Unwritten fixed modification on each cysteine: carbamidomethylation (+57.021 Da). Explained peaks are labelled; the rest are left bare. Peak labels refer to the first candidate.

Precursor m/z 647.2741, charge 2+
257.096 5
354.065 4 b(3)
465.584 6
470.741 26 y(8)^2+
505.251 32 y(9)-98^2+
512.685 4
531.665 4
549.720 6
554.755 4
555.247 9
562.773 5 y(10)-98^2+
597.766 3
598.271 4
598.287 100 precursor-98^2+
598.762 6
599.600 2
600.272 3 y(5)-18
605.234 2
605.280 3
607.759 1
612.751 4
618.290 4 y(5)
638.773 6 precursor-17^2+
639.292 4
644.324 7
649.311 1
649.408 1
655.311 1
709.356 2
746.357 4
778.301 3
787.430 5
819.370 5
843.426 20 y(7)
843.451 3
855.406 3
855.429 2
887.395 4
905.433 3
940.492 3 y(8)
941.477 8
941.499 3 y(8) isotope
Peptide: ADS(ph)PPKEEQGR 99%
Modifications: phosphorylation on S3; Molecular formula: C49H81N16O23P; Precursor error: -4.8 ppm; Bond coverage: 3 of 10; Precursor neutral mass: 1292.534 Da; Order not fixed by the main ion series: A1-S3, P5-K6, E7-R11

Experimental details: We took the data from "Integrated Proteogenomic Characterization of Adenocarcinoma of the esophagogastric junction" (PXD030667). This sample is of Homo sapiens origin. Proteins were subjected to digestion with trypsin. The data come from autoflex.